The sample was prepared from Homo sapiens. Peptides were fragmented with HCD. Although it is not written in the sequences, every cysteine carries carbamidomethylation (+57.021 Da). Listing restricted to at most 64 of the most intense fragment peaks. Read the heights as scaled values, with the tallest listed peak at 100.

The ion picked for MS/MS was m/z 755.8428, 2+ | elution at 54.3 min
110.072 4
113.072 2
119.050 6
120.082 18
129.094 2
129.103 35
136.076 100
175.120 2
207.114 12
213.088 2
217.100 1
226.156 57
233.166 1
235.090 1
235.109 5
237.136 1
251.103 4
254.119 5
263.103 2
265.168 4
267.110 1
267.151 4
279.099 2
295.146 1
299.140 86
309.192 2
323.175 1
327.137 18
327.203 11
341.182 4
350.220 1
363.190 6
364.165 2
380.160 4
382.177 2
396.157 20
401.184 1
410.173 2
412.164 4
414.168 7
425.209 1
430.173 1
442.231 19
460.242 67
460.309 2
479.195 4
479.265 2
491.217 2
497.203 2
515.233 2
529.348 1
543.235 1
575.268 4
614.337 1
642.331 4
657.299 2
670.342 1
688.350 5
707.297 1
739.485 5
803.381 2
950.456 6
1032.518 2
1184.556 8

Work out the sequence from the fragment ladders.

Since the precursor at m/z 755.8428 has charge 2+, its neutral mass is 1509.671 Da.

y series read C-terminus first; origin at water plus a proton (19.018):
y2 235.090: +216.072 = a gap that fits D + T, or E + S (order open)
y3 363.190: +128.100 = K
y4 460.242: +97.052 = P
y5 575.268: +115.026 = D
y6 688.350: +113.082 = L/I
y7 803.381: +115.031 = D
y8 950.456: +147.075 = F
y10 1184.556: +234.100 = a gap that fits A + Y, or F + S, or H + P (order open)
The last y ion falls 326.12 short of MH+, which corresponds to maybe Y + Y

b ladder (N-terminus first), start = proton (1.007):
b2 327.137: +326.130 = maybe Y + Y
b3 414.168: +87.031 = S

Given the precursor mass, the b ion at 414.168 and the y ion at 950.456 break bonds that are 147.06 apart: F

Together the steps give [gap 326.130]SFFDLDPK[gap 216.072], with each open stretch written as its mass. L = Leu or Ile.

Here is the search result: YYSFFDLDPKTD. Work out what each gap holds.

The gap of 326.130 is YY, calculated 326.127.
The gap of 216.072 is TD, calculated 216.075.
The peptide's calculated mass is 1509.666 Da.

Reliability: 99%
Assigned peaks: 235.090 is y2, 363.190 is y3, 460.242 is y4, 575.268 is y5, 688.350 is y6, 803.381 is y7, 950.456 is y8, 1184.556 is y10, 327.137 is b2, 414.168 is b3, 442.231 is y4-H2O, 670.342 is y6-H2O, 396.157 is b3-H2O, 543.235 is b4-H2O, 299.140 is a2, 207.114 is internal-SF-CO, 213.088 is internal-DP, 217.100 is internal-SF-H2O, 226.156 is internal-PK, 235.109 is internal-SF, 251.103 is internal-YS, 263.103 is internal-FD, 267.151 is internal-FF-CO, 295.146 is internal-FF, 309.192 is internal-PKT-H2O, 327.203 is internal-PKT, 341.182 is internal-DPK, 364.165 is internal-SFF-H2O, 382.177 is internal-SFF, 410.173 is internal-FFD, 491.217 is internal-FDLD, 497.203 is internal-SFFD, 120.082 is imm(F), 136.076 is imm(Y)